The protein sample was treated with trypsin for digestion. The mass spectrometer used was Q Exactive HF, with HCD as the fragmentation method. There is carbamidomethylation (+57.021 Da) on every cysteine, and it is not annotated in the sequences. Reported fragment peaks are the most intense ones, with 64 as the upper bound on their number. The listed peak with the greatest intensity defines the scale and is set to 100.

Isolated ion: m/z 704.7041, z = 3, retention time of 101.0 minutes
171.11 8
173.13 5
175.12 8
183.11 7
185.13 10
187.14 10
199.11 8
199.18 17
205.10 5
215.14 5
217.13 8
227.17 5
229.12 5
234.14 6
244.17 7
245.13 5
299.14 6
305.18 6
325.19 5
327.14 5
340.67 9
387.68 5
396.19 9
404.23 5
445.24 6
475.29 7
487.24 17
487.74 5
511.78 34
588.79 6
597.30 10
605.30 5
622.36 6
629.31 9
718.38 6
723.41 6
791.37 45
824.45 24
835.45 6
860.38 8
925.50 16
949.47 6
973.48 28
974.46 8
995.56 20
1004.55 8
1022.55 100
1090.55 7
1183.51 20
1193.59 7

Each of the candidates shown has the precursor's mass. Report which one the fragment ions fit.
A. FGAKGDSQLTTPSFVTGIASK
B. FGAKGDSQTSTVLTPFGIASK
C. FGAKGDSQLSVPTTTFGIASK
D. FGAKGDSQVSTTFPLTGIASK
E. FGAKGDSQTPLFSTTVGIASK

FGAKGDSQLSVPTTTFGIASK, choice C. How many b and y ions does each candidate match? 7 for A, 8 for B, 14 for C, 7 for D and 7 for E.

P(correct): 99%
Identified fragments: 234.14 (y2) | 305.18 (y3) | 475.29 (y5) | 622.36 (y6) | 723.41 (y7) | 824.45 (y8) | 925.50 (y9) | 1022.55 (y10) | 511.78 (y10(2+)) | 205.10 (b2) | 404.23 (b4) | 791.37 (b8) | 396.19 (b8(2+)) | 1090.55 (b11) | 1004.55 (y10-H2O) | 973.48 (b10-H2O) | 974.46 (b10-NH3) | 487.24 (b10-H2O(2+)) | 487.74 (b10-NH3(2+)) | 171.11 (GI internal) | 185.13 (IA internal) | 199.11 (PT internal)